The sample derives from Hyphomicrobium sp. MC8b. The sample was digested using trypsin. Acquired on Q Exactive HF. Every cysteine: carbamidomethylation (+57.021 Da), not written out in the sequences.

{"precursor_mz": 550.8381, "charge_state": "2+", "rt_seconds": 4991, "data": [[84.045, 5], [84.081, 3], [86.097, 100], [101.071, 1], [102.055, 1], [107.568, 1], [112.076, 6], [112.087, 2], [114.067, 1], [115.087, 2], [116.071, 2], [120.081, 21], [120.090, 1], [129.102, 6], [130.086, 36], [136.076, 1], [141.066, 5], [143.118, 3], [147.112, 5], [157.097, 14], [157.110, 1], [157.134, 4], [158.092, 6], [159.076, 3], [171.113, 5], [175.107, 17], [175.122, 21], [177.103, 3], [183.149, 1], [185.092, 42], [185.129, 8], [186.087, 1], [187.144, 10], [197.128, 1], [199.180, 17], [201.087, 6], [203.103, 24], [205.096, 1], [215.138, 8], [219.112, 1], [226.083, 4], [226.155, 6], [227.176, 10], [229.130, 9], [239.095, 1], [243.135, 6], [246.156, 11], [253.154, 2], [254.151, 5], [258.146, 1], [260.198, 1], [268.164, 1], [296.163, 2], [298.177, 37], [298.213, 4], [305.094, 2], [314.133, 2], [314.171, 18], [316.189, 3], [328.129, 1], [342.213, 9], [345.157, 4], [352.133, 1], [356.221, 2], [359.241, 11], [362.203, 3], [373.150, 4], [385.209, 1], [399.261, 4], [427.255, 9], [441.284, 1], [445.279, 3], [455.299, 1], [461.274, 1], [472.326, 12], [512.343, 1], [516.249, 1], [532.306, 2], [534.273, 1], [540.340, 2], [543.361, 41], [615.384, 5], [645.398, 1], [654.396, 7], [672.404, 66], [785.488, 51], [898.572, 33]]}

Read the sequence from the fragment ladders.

A neutral mass of 1099.662 Da follows from the precursor at m/z 550.8381 with charge 2+.

Series: y; read from: C-terminus; start: water plus a proton (19.018):
y2 246.156: +227.138 = a gap that may be A + R, or L/I + N, or Q + V (this step gives no order)
y3 359.241: +113.085 = L/I
y4 472.326: +113.085 = L/I
y5 543.361: +71.035 = A
y6 672.404: +129.043 = E
y7 785.488: +113.084 = L/I
y8 898.572: +113.084 = L/I
Delta mass, final y ion to intact peptide (MH+): 202.10 = a gap that may be A + M, or T + T (this step gives no order)

b ions read from the N-terminal end; the starting point is a proton (1.007):
b2 203.103: +202.096 = a gap that may be A + M, or T + T (this step gives no order)
b3 316.189: +113.086 = L/I

Putting the steps together: [202.096 Da]LLEALL[227.138 Da]. This is not a full sequence. Leu and Ile weigh the same, so both are written L.

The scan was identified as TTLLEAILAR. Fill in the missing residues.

TT accounts for the 202.096 gap (calc. 202.095).
AR accounts for the 227.138 gap (calc. 227.138).
Its calculated mass is 1099.660 Da, and the precursor gives 1099.662.

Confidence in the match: 0.99
Ions assigned:
- 246.156: y2
- 359.241: y3
- 472.326: y4
- 543.361: y5
- 672.404: y6
- 785.488: y7
- 898.572: y8
- 203.103: b2
- 316.189: b3
- 157.110: y1-H2O
- 158.092: y1-NH3
- 229.130: y2-NH3
- 342.213: y3-NH3
- 455.299: y4-NH3
- 654.396: y6-H2O
- 185.092: b2-H2O
- 298.177: b3-H2O
- 175.107: a2
- 157.134: int AI-CO
- 185.129: int AI
- 187.144: int TL-CO
- 197.128: int TL-H2O
- 199.180: int LL-CO
- 201.087: int EA
- 215.138: int TL
- 227.176: int LL
- 243.135: int LE
- 296.163: int LEA-H2O
- 298.213: int AIL
- 314.171: int LEA
- 356.221: int LLE
- 427.255: int LLEA
- 84.045: Imm-E-H2O
- 86.097: Imm-L/I
- 102.055: Imm-E
- 112.087: Imm-R-NH3
Looks chimeric with: GFM[Oxidation]LPTGLGILAVSQK (3+), giving y1 147.112, b2 205.096, b3 352.133, y3 362.203, y4 461.274, y5 532.306, y6 645.398